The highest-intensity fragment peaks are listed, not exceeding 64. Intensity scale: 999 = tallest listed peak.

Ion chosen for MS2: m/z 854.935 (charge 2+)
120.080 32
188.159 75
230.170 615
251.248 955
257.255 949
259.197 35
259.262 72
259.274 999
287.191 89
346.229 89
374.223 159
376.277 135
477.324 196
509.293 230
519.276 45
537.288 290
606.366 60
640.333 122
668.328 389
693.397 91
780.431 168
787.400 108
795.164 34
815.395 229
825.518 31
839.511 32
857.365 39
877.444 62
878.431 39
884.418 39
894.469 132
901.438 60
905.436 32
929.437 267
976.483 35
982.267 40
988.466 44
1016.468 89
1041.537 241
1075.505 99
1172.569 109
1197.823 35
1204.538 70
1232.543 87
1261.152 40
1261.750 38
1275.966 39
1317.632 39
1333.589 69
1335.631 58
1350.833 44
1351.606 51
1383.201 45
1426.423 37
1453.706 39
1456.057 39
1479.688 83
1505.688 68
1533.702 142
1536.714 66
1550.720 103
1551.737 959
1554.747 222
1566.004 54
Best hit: [+229.1629]-GSYMFNSSETK[+229.1629]
ID confidence: firm
Mods: a TMT 6/10/11-plex tag on the N-terminus and a TMT 6/10/11-plex tag on K11
Monoisotopic mass: 1707.8544 Da
Bond coverage: 10 of 10
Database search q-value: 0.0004
Labelled peaks: 120.080 F immonium, 230.170 whole tag, 259.197 a1, 287.191 b1, 346.229 a2, 374.223 b2, 376.277 y1, 477.324 y2, 509.293 a3, 519.276 b3-18, 537.288 b3, 606.366 y3, 640.333 a4, 668.328 b4, 693.397 y4, 780.431 y5, 787.400 a5, 815.395 b5, 877.444 y6-17, 894.469 y6, 901.438 a6, 929.437 b6, 1016.468 b7, 1041.537 y7, 1172.569 y8, 1232.543 b9, 1317.632 y9-18, 1333.589 b10, 1335.631 y9

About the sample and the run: The sample originates from Mytilus galloprovincialis. Recorded for this sample: run type: fraction series; material: gills; mixed conditions: control, solvent control (acetone) and TDCPP 10 µg/L at 7 and 28 days; extract: high pH reversed-phase peptide fraction; fraction: fraction 5. The peptides result from digestion with trypsin. These spectra were measured on LTQ Orbitrap Elite.